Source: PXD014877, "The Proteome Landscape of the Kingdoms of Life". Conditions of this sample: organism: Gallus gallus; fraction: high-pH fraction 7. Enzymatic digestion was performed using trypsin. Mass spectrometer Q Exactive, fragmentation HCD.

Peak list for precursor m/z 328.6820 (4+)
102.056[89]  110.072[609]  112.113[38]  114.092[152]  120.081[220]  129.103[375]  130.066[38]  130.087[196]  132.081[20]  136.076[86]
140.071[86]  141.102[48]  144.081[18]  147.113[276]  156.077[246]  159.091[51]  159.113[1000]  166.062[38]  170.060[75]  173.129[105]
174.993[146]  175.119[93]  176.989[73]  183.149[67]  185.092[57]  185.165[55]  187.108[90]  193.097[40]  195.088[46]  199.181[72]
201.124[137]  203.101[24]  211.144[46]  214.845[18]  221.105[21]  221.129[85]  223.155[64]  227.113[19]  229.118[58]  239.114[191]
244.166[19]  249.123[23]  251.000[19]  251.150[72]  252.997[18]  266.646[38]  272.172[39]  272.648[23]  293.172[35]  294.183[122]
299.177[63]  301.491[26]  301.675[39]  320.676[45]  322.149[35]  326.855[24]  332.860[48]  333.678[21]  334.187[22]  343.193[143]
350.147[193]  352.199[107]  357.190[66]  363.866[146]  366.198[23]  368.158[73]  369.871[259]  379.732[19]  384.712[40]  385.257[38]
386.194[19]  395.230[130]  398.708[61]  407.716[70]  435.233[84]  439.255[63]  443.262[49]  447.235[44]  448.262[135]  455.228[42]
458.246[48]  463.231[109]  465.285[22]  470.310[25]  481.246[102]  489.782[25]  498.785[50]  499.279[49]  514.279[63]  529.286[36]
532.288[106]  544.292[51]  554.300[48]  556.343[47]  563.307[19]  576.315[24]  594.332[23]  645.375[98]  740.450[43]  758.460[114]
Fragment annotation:
  102.056 imm(E)
  110.072 imm(H)
  120.081 imm(F)
  129.103 y1-H2O
  130.087 y1-NH3
  147.113 y1
  159.113 a2
  187.108 b2
  201.124 int(VE-CO)
  221.105 int(TH-H2O)
  221.129 int(TF-CO)
  223.155 int(HI-CO)
  229.118 int(VE)
  239.114 int(TH)
  249.123 int(TF)
  251.150 int(HI)
  266.646 y4(2+)
  294.183 y2
  299.177 y7(3+)
  332.860 y8(3+)
  334.187 int(THI-H2O)
  350.147 int(ETH-H2O)
  352.199 int(THI)
  368.158 int(ETH)
  379.732 y6(2+)
  395.230 y3
  439.255 y7-H2O(2+)
  448.262 y7(2+)
  465.285 int(THII)
  489.782 y8-H2O(2+)
  498.785 y8(2+)
  514.279 y4-H2O
  532.288 y4
  554.300 y9-H2O(2+)
  563.307 y9(2+)
  645.375 y5
  740.450 y6-H2O
  758.460 y6
Peptide candidates:
* SVETHIIHTFK (near certain, 99%)
Precursor error: +0.5 ppm
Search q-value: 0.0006
Source protein: Riboflavin kinase (RCJMB04_1k1, Q5ZMM2)
Position in protein: 77-87
Measured neutral mass: 1310.699 Da
Residues the ladder does not order: S1-V2